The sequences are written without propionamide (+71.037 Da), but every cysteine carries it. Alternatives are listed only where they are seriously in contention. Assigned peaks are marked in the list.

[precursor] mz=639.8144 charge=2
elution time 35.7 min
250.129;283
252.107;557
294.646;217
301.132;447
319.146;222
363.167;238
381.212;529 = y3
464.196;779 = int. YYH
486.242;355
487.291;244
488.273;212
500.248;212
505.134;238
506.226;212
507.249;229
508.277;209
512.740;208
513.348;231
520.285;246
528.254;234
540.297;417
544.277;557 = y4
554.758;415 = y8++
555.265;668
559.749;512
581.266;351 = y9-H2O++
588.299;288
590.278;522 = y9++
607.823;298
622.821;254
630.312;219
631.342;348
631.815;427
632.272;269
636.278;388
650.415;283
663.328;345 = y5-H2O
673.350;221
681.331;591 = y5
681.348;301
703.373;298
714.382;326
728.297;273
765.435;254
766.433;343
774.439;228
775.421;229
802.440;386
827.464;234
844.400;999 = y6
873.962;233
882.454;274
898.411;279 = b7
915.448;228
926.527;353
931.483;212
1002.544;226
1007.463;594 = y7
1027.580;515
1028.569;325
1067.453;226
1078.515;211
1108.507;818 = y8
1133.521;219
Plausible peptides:
#1 VATYYHYFSK - very high, 99%
Modifications: none; Formula: C63H83N13O16; Monoisotopic mass: 1277.6081 Da; Mass error: +4.8 ppm; Matched intensity: 31%; Protein: Spectrin beta chain, non-erythrocytic 2 (SPTBN2, O15020); Location: 273-282; Taxon: Homo sapiens; Observed mass: 1277.614 Da; Order not shown by the fragments: F8-K10

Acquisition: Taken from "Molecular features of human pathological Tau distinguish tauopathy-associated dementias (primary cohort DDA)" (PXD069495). Sample from Homo sapiens. Sample details: material: cerebral cortex; clinical group: chronic traumatic encephalopathy; extract: sarkosyl-insoluble fraction. Proteolysis was carried out with trypsin. Instrument | timsTOF Pro.